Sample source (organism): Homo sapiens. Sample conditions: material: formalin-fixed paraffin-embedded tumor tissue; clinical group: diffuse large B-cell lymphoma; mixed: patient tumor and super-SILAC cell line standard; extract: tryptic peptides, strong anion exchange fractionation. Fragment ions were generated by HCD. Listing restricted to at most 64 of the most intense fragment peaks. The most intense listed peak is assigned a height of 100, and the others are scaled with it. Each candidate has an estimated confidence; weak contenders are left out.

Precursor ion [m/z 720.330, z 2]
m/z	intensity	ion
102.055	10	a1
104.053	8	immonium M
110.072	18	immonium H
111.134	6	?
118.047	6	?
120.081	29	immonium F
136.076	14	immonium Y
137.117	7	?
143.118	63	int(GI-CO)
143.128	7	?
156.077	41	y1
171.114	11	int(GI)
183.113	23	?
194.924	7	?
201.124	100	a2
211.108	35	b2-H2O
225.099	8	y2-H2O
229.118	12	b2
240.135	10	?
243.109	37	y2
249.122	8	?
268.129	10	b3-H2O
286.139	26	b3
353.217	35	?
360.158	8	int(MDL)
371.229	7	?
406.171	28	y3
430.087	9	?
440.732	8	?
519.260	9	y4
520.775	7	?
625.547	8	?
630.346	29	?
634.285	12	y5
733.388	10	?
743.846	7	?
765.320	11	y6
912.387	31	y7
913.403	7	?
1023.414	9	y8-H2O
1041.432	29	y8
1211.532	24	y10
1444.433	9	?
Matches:
  EVGIEFMDLYSH (confidence 0.99)
Mods: none
Calculated monoisotopic mass: 1438.6439 Da
Share of listed intensity explained: 74%
Source protein: Pre-mRNA-processing-splicing factor 8 (PRPF8, Q6P2Q9)
Protein positions: 893-904
Residues whose order the peaks leave open: E1-V2